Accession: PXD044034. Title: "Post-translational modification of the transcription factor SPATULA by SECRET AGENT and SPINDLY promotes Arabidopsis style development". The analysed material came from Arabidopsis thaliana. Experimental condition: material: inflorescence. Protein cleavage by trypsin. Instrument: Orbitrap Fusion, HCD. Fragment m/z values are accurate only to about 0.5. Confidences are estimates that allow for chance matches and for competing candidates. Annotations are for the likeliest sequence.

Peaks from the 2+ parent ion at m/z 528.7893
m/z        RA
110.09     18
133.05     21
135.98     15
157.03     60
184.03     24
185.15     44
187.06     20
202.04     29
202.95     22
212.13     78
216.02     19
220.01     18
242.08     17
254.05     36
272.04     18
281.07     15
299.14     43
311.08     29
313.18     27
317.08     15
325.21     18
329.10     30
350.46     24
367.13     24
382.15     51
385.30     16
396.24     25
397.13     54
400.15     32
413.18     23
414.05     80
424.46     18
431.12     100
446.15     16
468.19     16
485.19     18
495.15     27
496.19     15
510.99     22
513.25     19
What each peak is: 431.12 = y4+, 157.03 = a2+, 382.15 = b4-H2O+, 185.15 = b2+, 400.15 = b4+, 202.04 = y2-H2O+, 313.18 = b3+, 413.18 = y4-H2O+, 133.05 = y1+, 513.25 = b5+, 220.01 = y2+, 317.08 = y3-NH3+
Top candidate: ALQSLIPNSN
ID confidence: 0.99
Modifications: none
Formula: C45H77N13O16
Theoretical neutral mass: 1055.5611 Da
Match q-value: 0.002
Neutral mass: 1055.564 Da
Residues the ladder does not order: A1-L2, P7-N8